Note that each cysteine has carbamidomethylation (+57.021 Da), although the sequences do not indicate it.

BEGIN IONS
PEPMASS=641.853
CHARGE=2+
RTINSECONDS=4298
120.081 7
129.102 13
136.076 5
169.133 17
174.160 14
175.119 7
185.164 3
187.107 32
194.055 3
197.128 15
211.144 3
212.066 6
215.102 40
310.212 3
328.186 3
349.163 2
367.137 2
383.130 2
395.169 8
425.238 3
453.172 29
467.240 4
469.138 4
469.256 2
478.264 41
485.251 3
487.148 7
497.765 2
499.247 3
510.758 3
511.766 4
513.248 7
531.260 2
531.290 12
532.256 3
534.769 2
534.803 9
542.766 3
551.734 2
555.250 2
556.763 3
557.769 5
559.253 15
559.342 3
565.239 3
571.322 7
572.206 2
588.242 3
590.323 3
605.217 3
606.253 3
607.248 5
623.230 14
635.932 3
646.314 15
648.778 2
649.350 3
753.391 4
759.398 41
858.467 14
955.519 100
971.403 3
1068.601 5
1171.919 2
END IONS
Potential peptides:
#1 DVLPVLDNLER: near certain
Modified residues: none; Molecular formula: C56H95N15O19; Monoisotopic mass: 1281.6929 Da; Share of listed intensity explained: 61%; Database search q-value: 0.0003; Measured neutral mass: 1281.691 Da; Residues whose order the peaks leave open: D1-V2, N8-E10
Annotation: 169.133 internal-PV-CO | 175.119 y1 | 187.107 a2 | 197.128 internal-PV | 211.144 internal-LP | 215.102 b2 | 310.212 internal-VLP | 328.186 b3 | 425.238 b4 | 469.256 y8-H2O²⁺ | 478.264 y8²⁺ | 531.290 y4 | 534.803 y9²⁺ | 646.314 y5 | 759.398 y6 | 858.467 y7 | 955.519 y8 | 1068.601 y9

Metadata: Peptides were generated by digestion with trypsin. Instrument = Q Exactive HF.